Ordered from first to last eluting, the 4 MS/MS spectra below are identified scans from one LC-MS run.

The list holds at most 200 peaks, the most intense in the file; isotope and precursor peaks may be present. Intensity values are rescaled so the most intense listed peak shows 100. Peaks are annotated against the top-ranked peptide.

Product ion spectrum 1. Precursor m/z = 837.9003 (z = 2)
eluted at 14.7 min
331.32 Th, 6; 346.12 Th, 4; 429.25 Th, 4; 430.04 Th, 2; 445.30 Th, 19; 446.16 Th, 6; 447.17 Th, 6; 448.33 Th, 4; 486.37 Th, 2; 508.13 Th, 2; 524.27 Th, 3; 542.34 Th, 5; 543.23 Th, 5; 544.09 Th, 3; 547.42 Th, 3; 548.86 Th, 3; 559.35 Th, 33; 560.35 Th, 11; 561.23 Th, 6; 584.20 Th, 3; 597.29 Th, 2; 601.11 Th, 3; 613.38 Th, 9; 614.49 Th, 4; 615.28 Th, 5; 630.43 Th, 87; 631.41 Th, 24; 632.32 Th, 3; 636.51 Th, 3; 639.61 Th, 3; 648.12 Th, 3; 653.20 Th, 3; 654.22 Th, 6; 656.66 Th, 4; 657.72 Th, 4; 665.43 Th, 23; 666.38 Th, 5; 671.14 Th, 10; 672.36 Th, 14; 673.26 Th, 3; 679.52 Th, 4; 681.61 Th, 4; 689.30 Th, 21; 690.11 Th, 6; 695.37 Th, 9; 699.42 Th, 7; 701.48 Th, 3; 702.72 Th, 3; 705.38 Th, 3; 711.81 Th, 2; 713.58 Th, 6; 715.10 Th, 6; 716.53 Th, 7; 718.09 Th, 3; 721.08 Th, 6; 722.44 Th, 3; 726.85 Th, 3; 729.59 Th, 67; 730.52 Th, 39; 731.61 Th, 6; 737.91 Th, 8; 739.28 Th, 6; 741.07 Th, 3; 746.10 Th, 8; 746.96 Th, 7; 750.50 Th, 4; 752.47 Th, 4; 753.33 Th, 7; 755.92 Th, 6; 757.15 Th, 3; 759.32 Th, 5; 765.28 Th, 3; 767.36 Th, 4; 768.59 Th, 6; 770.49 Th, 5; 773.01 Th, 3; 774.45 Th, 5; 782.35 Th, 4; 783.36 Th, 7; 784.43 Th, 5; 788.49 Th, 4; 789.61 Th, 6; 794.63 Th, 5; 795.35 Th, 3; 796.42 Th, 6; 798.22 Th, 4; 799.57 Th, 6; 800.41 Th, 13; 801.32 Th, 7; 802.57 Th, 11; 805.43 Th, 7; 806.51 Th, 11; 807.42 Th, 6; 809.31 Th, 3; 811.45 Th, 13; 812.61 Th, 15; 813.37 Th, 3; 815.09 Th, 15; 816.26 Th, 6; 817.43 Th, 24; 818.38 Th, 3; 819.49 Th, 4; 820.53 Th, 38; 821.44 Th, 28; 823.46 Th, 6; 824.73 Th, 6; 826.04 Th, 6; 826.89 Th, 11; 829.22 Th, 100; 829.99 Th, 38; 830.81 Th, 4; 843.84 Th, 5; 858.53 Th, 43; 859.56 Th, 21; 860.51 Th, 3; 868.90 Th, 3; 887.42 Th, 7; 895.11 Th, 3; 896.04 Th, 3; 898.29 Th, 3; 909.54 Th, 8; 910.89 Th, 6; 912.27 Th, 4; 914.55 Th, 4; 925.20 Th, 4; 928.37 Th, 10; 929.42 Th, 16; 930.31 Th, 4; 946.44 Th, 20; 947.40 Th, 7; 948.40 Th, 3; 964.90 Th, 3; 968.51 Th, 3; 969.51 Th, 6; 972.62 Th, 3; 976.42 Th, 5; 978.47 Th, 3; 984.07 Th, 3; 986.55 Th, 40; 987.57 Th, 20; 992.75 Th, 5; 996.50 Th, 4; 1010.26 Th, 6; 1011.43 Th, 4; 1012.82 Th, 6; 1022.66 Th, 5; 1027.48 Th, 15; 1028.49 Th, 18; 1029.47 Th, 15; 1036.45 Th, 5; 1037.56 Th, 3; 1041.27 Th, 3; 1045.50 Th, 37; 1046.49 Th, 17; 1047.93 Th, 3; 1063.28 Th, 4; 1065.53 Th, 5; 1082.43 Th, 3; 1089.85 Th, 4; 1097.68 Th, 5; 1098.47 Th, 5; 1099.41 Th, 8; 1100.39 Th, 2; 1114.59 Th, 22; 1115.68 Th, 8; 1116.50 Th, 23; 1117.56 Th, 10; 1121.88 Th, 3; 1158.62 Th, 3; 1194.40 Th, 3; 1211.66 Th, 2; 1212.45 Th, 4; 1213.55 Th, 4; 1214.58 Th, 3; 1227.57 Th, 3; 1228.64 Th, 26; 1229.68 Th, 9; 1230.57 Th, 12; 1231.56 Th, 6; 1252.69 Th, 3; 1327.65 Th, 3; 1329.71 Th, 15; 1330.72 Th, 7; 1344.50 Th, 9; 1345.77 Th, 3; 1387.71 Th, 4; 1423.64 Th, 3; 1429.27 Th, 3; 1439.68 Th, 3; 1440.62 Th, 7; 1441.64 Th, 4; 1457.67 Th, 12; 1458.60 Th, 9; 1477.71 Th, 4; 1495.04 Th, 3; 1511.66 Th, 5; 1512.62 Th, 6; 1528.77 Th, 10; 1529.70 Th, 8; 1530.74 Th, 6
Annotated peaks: 331.32 [y3] | 445.30 [y4] | 559.35 [y5] | 630.43 [y6] | 729.59 [y7] | 858.53 [y8] | 986.55 [y9] | 1114.59 [y10] | 1228.64 [y11] | 1329.71 [y12] | 665.43 [y12++] | 346.12 [b3] | 689.30 [b6] | 817.43 [b7] | 946.44 [b8] | 1045.50 [b9] | 1116.50 [b10] | 1230.57 [b11] | 1344.50 [b12] | 1457.67 [b13] | 1528.77 [b14] | 542.34 [y5-NH3] | 613.38 [y6-NH3] | 968.51 [y9-H2O] | 1211.66 [y11-NH3] | 543.23 [b5-H2O] | 672.36 [b6-NH3] | 800.41 [b7-NH3] | 928.37 [b8-H2O] | 929.42 [b8-NH3] | 1027.48 [b9-H2O] | 1028.49 [b9-NH3] | 1098.47 [b10-H2O] | 1213.55 [b11-NH3] | 1439.68 [b13-H2O] | 1511.66 [b14-NH3] | 829.22 [prec-H2O++] | 446.16 [y4 13C] | 560.35 [y5 13C] | 614.49 [y6-NH3 13C] | 631.41 [y6 13C] | 673.26 [b6-NH3 13C] | 690.11 [b6 13C] | 730.52 [y7 13C] | 801.32 [b7-NH3 13C] | 818.38 [b7 13C] | 859.56 [y8 13C] | 930.31 [b8-NH3 13C] | 947.40 [b8 13C] | 987.57 [y9 13C] | 1046.49 [b9 13C] | 1115.68 [y10 13C] | 1117.56 [b10 13C] | 1214.58 [b11-NH3 13C] | 1229.68 [y11 13C] | 1231.56 [b11 13C] | 1330.72 [y12 13C] | 1458.60 [b13 13C] | 1529.70 [b14 13C]
Candidate: SEETNQQEVANNLAK
Probability: 99%

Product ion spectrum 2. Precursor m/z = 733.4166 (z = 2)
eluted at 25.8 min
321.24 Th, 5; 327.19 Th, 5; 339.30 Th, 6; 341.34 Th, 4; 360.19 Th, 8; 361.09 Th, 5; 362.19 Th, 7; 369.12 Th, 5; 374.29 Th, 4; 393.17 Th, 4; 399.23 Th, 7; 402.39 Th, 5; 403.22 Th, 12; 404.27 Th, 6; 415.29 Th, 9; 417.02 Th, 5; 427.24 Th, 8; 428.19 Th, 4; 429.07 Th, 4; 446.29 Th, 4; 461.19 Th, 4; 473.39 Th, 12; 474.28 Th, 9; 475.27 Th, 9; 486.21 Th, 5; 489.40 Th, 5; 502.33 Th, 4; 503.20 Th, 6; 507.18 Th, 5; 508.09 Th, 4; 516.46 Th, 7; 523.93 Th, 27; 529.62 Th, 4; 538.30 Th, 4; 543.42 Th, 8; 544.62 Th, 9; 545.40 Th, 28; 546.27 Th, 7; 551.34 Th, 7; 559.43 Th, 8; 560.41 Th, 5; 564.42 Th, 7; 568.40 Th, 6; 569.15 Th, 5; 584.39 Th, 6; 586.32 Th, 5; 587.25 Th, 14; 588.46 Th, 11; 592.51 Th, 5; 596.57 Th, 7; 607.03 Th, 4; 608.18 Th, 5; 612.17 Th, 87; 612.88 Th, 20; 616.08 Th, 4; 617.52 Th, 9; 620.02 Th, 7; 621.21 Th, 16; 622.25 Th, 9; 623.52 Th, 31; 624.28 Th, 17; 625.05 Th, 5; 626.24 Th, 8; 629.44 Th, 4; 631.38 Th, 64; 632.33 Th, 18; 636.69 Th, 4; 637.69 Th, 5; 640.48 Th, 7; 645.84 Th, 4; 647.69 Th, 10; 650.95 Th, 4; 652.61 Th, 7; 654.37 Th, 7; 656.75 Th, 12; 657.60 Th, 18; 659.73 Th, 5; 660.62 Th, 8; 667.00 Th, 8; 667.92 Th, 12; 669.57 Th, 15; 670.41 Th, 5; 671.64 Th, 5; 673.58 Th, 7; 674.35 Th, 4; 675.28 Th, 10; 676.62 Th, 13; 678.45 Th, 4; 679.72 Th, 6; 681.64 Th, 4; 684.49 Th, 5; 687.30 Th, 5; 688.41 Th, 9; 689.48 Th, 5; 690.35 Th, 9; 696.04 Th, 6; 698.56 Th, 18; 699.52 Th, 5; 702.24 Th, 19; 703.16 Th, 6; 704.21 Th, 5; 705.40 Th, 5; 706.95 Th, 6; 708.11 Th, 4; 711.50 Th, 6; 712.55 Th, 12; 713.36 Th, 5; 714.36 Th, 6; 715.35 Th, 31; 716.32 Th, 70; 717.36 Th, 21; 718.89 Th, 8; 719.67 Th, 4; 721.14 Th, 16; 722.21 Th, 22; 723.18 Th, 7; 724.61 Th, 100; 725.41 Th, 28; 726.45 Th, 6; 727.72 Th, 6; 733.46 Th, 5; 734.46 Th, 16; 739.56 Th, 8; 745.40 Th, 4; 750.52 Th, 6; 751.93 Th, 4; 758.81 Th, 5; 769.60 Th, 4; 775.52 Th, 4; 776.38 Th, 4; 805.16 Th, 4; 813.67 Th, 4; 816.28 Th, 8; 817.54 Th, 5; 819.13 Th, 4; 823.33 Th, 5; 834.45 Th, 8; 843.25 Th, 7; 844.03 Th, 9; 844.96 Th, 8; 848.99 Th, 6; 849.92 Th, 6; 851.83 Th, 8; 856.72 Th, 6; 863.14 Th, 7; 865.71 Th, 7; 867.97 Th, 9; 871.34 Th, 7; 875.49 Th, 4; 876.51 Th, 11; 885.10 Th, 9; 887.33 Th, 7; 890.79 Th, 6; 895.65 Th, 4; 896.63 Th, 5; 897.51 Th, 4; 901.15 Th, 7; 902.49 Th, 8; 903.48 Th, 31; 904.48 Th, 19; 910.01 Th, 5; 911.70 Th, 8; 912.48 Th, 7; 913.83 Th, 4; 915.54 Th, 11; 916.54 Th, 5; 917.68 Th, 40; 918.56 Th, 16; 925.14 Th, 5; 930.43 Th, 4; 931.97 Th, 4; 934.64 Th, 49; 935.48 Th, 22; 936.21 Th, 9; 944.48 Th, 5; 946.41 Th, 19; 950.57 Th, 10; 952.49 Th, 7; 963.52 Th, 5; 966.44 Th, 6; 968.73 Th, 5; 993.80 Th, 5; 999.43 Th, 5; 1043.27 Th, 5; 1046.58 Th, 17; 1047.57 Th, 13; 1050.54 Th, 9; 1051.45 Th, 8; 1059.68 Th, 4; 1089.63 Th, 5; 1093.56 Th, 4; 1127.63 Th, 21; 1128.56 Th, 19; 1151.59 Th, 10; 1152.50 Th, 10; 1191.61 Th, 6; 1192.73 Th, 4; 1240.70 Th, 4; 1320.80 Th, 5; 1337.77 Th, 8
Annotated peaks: 374.29 [y3] | 503.20 [y4] | 745.40 [y6] | 915.54 [y8] | 1127.63 [y10] | 1240.70 [y11] | 1337.77 [y12] | 669.57 [y12++] | 339.30 [b3] | 551.34 [b5] | 834.45 [b8] | 963.52 [b9] | 1191.61 [b11] | 321.24 [b3-H2O] | 724.61 [prec-H2O++] | 916.54 [y8 13C] | 1192.73 [b11 13C]
Candidate: KPLPDAVLEEVQK
Probability: 99%

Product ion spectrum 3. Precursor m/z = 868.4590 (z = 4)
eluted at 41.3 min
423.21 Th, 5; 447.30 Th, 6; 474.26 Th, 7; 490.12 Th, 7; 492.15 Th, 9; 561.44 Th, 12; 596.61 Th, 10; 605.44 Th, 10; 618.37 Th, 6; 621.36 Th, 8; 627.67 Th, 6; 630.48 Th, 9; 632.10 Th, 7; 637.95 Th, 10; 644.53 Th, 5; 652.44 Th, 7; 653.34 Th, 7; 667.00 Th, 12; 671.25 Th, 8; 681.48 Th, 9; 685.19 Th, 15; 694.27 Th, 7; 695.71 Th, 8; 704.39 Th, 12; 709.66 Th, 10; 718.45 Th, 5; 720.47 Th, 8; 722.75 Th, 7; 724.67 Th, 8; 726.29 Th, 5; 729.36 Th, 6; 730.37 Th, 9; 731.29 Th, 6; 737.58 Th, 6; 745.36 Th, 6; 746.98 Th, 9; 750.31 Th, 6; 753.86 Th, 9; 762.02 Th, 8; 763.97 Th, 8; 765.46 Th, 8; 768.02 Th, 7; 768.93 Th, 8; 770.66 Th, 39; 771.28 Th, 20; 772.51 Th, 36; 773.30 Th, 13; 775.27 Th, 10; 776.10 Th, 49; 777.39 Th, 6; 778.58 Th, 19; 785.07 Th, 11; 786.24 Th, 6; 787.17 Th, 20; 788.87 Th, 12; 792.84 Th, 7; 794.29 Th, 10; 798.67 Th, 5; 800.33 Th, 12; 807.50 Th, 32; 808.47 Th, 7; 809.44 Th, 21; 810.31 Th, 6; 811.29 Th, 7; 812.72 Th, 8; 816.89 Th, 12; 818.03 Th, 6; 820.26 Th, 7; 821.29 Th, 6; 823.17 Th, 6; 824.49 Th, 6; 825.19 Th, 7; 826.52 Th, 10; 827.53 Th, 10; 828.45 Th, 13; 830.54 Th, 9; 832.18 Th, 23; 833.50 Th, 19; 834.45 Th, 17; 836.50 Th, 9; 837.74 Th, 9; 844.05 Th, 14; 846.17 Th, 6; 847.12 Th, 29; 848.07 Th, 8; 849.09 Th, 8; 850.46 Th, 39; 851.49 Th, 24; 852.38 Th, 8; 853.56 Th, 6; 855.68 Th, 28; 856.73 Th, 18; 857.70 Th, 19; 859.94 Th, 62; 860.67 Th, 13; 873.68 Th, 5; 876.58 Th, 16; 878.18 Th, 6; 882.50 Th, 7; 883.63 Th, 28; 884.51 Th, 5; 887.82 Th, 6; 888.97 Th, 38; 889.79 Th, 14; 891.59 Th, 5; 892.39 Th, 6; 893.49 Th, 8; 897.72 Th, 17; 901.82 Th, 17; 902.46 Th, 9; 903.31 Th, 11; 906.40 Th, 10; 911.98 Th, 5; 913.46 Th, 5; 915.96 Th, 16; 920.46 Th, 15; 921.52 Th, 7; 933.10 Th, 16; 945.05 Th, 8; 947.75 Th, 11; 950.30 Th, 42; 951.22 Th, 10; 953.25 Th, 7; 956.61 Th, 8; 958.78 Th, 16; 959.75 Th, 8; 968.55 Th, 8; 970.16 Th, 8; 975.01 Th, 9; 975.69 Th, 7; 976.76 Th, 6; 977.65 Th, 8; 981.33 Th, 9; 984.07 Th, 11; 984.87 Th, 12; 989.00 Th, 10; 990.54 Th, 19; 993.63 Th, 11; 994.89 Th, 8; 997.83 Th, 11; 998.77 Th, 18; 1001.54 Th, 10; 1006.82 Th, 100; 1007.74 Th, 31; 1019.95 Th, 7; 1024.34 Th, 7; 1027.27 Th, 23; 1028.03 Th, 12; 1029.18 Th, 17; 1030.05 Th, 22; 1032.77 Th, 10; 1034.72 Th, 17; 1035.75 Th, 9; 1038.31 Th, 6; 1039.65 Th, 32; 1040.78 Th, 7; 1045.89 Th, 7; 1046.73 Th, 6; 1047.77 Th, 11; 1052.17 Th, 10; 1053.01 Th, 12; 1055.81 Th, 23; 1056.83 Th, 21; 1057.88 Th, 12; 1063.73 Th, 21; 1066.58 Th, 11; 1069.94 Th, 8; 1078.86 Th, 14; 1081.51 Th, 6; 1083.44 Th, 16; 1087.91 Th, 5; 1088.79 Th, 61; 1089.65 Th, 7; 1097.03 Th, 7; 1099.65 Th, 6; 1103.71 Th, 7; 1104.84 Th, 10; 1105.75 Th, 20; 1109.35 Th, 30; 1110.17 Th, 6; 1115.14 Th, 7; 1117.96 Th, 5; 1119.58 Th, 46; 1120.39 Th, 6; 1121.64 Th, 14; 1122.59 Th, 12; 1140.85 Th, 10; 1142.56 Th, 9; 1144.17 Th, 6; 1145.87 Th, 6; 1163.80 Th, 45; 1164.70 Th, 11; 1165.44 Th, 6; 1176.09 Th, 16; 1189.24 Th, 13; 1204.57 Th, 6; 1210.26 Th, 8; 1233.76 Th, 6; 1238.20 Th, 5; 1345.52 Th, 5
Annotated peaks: 492.15 [y4] | 605.44 [y5] | 720.47 [y6] | 807.50 [y7] | 920.46 [y8] | 1034.72 [y9] | 1121.64 [y10] | 958.78 [y18++] | 1027.27 [y19++] | 1140.85 [y22++] | 621.36 [b6] | 977.65 [b10] | 950.30 [b19++] | 1006.82 [b20++] | 1119.58 [b23++] | 888.97 [b27+++] | 1039.65 [b31+++] | 808.47 [y7 13C] | 921.52 [y8 13C] | 1035.75 [y9 13C] | 1122.59 [y10 13C]
Candidate: AHGQKVGDALTLAVGHLDDLPGALSNLSDLHAHK
Probability: 99%

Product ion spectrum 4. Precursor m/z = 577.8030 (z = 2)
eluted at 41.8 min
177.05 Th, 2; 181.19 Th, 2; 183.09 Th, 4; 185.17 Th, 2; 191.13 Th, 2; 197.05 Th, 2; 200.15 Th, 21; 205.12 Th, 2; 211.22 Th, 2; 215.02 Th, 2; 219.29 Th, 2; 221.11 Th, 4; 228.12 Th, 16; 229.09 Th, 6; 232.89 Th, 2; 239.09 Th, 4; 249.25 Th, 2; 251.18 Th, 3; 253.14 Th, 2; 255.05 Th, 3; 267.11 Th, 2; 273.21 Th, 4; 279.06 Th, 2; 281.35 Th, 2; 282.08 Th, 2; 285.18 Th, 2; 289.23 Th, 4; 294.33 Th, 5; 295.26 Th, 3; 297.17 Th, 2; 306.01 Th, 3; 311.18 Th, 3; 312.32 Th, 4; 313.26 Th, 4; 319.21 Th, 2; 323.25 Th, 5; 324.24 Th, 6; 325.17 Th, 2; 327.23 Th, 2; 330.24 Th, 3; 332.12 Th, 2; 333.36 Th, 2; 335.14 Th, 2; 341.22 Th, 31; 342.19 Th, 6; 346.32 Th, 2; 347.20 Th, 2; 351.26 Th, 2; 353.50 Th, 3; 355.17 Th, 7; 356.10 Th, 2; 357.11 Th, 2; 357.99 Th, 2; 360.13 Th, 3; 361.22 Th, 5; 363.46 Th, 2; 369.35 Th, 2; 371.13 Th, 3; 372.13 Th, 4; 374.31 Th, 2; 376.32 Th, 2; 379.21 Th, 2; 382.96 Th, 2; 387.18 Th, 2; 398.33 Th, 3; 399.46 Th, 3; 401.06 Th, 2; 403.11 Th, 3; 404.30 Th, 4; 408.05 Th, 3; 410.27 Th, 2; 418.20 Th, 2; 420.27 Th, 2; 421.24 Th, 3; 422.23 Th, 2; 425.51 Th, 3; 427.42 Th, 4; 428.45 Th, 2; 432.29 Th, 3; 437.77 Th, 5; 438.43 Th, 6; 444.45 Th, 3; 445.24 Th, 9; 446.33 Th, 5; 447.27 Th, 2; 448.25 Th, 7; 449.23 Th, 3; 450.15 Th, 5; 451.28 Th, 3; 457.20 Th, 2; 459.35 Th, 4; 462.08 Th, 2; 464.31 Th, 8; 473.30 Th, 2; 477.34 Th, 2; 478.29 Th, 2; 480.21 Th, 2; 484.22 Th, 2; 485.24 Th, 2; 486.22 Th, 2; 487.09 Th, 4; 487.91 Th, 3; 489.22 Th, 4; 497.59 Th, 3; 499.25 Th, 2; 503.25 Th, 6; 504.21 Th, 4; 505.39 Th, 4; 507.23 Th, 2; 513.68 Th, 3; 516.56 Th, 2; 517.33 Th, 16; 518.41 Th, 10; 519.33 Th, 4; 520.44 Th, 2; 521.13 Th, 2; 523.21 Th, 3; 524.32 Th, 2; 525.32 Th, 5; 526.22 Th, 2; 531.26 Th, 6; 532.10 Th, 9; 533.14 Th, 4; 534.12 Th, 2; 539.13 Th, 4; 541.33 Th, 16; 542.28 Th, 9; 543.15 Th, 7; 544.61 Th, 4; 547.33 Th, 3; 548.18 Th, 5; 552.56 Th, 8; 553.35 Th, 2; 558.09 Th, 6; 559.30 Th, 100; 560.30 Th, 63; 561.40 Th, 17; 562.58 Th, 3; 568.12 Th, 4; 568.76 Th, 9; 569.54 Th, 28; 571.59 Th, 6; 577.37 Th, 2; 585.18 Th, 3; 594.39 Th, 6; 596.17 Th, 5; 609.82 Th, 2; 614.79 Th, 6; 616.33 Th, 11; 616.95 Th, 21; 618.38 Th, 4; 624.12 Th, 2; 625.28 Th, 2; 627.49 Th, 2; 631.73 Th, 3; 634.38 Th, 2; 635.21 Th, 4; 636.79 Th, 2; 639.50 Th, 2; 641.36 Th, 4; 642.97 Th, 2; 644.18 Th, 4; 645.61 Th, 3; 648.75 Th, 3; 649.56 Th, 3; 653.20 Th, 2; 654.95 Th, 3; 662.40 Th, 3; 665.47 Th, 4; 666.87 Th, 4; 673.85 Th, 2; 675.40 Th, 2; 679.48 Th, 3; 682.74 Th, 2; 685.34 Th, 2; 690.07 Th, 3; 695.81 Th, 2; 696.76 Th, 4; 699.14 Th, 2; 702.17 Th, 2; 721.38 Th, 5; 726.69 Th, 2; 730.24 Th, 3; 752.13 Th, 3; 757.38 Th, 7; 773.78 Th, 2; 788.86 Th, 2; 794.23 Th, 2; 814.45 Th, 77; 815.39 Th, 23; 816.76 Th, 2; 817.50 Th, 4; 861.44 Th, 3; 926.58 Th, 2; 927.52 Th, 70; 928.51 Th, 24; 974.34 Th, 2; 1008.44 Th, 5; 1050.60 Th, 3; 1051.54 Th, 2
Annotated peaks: 757.38 [y5] | 814.45 [y6] | 927.52 [y7] | 228.12 [b2] | 341.22 [b3] | 398.33 [b4] | 861.44 [b7] | 323.25 [b3-H2O] | 324.24 [b3-NH3] | 200.15 [a2] | 313.26 [a3] | 568.76 [prec-H2O++] | 815.39 [y6 13C] | 928.51 [y7 13C]
Candidate: NLLGYNWFK
Probability: 99%

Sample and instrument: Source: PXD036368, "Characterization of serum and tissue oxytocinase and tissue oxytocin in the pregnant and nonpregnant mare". Sample from Equus caballus. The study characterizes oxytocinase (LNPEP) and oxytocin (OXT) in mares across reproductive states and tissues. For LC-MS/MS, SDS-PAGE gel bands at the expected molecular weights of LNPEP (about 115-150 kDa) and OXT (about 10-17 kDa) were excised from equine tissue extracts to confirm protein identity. Proteins were cut into peptides with trypsin. Spectra from Orbitrap Fusion. The fragment scans are low resolution (about ±0.5 m/z).